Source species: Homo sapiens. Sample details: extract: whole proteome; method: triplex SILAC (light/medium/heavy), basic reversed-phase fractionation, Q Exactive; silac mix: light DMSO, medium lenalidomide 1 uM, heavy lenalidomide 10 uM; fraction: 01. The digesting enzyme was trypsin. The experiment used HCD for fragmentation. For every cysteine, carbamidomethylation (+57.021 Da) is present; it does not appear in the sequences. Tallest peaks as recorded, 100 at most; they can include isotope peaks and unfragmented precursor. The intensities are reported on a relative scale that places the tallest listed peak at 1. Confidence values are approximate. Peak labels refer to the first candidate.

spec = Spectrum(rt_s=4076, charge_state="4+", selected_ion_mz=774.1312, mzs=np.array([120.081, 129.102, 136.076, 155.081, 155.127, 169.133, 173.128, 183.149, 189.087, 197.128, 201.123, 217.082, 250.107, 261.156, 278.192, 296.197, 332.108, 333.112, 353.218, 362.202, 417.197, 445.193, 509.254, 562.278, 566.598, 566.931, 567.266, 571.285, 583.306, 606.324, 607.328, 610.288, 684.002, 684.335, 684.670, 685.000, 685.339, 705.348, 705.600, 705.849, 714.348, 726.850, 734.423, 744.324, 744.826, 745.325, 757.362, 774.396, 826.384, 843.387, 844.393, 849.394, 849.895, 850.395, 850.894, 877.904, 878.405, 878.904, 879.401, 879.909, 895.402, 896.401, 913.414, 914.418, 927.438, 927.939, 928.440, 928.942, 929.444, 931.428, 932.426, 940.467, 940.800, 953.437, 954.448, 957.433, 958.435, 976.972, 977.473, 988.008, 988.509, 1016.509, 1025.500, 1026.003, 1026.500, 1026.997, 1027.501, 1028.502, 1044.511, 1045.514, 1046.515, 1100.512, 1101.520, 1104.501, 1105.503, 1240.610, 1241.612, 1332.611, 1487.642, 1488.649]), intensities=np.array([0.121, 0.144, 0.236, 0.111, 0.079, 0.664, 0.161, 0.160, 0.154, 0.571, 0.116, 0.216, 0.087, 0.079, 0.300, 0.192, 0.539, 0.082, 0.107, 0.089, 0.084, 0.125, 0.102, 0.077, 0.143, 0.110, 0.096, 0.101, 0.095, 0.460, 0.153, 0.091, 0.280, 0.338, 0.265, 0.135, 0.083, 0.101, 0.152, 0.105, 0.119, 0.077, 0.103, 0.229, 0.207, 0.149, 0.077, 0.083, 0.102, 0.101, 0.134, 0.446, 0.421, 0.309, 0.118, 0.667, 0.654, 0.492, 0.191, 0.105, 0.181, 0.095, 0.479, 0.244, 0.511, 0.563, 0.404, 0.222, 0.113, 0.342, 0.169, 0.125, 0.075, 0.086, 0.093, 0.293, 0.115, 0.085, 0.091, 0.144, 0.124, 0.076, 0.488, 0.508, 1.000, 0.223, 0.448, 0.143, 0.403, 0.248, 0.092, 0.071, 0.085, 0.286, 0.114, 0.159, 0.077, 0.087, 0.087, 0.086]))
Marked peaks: y_2 +NK (261.156), y_3 +T (362.202), y_5 +PF (606.324), y_6 +K (734.423), y_8 +CM (1025.500), y_12 (1487.642), y_12^2 (744.324), y_14^2 +PI (849.394), y_14^3 (566.598), y_15^2 +G (877.904), y_16^2 +V (927.438), y_17^2 +V (976.972), y_18^3 +P (684.002), b_2 +TV (201.123), b_6 (610.288), b_7 +F (757.362), b_8 +S (844.393), b_9 +S (931.428), b_10 +I (1044.511), b_11^2 +P (571.285), y_1-H2O (129.102), b_8-H2O (826.384), b_9-H2O (913.414), b_10-H2O (1026.500), b_11-H2O^2 (562.278), a_2 (173.128), a_10 (1016.509), int GP (155.081), int PV-CO (169.133), int PV (197.128), int PVV (296.197), int PVVG (353.218), imm F (120.081), y_14^3 M+1 (566.931), y_14^3 M+2 (567.266), y_5 M+1 (607.328), y_18^3 M+1 (684.335), y_18^3 M+2 (684.670), y_18^3 M+3 (685.000), y_12^2 M+1 (744.826), y_12^2 M+2 (745.325), y_14^2 M+1 (849.895), y_14^2 M+2 (850.395), y_14^2 M+3 (850.894), y_15^2 M+1 (878.405), y_15^2 M+2 (878.904), y_15^2 M+3 (879.401), b_9-H2O M+1 (914.418), y_16^2 M+1 (927.939), y_16^2 M+2 (928.440), y_16^2 M+3 (928.942), b_9 M+1 (932.426), y_17^2 M+1 (977.473), b_10-H2O M+1 (1027.501), b_10-H2O M+2 (1028.502), b_10 M+1 (1045.514), b_10 M+2 (1046.515), y_12 M+1 (1488.649)
Best match: TVNGHTFSSIPVVGPISCSQCMKPFTNK
Conf.: near certain
Mods: only the fixed ones
Elemental formula: C134H213N37O41S3
Backbone bonds with an ion: 16 of 27
Source protein: A-kinase anchor protein 13 (AKAP13, Q12802)
Taxon: Homo sapiens
Measured neutral mass: 3092.496 Da